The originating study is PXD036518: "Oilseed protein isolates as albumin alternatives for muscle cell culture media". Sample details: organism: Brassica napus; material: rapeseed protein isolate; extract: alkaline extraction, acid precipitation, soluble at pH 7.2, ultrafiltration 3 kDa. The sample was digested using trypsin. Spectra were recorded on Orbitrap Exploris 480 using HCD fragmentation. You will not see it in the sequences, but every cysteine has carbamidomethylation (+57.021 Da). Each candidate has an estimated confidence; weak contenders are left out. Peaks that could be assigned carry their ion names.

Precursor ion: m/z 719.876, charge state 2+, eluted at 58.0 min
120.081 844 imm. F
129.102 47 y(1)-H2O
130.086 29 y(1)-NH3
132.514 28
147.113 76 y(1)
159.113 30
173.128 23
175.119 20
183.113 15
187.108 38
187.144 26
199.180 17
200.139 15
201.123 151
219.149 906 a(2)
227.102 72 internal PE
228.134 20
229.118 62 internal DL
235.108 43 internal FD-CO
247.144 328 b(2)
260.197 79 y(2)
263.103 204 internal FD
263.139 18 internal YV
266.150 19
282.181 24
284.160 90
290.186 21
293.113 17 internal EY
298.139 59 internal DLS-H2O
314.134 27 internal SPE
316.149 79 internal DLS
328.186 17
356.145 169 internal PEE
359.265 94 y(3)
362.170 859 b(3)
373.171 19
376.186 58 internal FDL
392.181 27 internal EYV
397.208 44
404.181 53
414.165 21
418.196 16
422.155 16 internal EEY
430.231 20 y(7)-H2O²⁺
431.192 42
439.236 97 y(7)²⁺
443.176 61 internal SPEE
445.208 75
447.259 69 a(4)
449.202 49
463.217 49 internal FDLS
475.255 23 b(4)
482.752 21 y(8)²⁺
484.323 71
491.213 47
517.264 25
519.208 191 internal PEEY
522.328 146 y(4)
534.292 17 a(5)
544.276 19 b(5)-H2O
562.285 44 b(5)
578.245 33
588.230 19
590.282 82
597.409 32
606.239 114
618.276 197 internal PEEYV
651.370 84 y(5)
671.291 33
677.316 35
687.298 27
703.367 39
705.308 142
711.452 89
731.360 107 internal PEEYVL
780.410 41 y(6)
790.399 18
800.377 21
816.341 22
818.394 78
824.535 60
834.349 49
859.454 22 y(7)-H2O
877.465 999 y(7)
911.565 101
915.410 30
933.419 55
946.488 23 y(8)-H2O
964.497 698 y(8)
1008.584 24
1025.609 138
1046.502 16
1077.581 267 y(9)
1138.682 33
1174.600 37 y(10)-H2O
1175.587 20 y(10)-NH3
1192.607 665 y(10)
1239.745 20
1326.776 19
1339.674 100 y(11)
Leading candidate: VFDLSPEEYVLK
Confidence: 0.99
Could also be: none close
Matched intensity: 78%; Backbone bonds with an ion: 11 of 11; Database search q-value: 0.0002
Further peaks fit a co-eluting peptide: ISTLNSLNLPVLR, 2+, precursor 720.43. Ions: y(1) at 175.119, b(2) at 201.123, y(4) at 484.323, y(5) at 597.409, y(6) at 711.452, y(7) at 824.535, y(8) at 911.565, y(9) at 1025.609, y(11) at 1239.745, y(12) at 1326.776